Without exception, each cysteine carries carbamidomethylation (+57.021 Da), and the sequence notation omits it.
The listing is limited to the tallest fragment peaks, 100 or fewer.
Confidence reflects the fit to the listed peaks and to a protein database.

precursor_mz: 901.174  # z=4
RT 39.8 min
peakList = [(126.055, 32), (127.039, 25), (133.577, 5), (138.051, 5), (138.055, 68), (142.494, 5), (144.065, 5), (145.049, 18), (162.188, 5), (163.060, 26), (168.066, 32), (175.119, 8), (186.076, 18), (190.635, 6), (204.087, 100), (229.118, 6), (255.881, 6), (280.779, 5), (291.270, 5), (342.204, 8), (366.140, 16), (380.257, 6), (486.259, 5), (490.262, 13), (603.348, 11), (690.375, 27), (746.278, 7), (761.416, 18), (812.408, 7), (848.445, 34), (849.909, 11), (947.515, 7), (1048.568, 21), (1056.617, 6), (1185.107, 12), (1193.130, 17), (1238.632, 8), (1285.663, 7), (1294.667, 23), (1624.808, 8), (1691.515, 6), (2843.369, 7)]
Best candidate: GCLLLSHLN[+1216.4229]ETVTVSASLESVR - 90%
Backbone bonds with an ion: 9 of 21
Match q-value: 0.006
Source protein: Alpha-2-macroglobulin (A2M, Q7SIH1)
Taxon: Bos taurus
Observed mass: 3600.667 Da
Residues the ladder does not order: G1-T11, E19-V21
Explained peaks: 175.12 y1 +R | 490.26 y4 +ESV | 603.35 y5 +L | 690.38 y6 +S | 761.42 y7 +A | 848.45 y8 +S | 947.52 y9 +V | 1048.57 y10 +T | 1238.63 b11 | 1624.81 b15 | 138.06 HexNAc fragment | 144.07 HexNAc fragment | 168.07 HexNAc-2H2O | 186.08 HexNAc-H2O | 204.09 HexNAc | 366.14 HexHexNAc | 1193.13 Y0^2 | 1294.67 Y1^2

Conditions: Cleaved with trypsin. The instrument used was Q Exactive.